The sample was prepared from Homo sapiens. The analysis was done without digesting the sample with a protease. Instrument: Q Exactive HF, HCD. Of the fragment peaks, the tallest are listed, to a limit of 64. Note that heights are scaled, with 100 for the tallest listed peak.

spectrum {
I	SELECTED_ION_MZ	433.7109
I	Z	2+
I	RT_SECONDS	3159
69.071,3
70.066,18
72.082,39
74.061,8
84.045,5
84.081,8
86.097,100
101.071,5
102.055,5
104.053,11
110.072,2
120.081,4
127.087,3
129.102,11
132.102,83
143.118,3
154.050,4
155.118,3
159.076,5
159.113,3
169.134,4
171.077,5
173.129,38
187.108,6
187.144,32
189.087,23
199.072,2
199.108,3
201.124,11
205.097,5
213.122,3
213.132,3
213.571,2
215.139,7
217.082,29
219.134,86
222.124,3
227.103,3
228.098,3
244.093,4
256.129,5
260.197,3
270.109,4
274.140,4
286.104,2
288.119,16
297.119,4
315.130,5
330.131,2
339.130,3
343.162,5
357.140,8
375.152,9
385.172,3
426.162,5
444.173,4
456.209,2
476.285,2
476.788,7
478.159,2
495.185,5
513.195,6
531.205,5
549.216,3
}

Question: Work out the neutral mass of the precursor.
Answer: 865.407 Da, found by subtracting 1.00728 from the m/z and multiplying the difference by 2.

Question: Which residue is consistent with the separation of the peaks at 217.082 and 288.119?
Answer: Taking the difference yields 71.037, in agreement with alanine (A), residue mass 71.037.

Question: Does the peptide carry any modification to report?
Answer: Negative.

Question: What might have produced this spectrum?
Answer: SEASSSVSI
Confidence in the match: firm
Not ruled out: none close

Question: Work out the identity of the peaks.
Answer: y1 132.102, y2 219.134, b2 217.082, b3 288.119, b4 375.152, b6 549.216, y2-H2O 201.124, b2-H2O 199.072, b3-H2O 270.109, b4-H2O 357.140, b5-H2O 444.173, b6-H2O 531.205, a2 189.087, internal AS 159.076, internal SV-CO 159.113, internal SV 187.108, internal SSV-H2O 256.129, internal SSV 274.140, imm V 72.082, imm E-H2O 84.045, imm L/I 86.097, imm E 102.055

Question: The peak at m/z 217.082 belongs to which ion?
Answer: The signal at m/z 217.082 corresponds to b2, namely the first 2 residues (SE), charge 1+.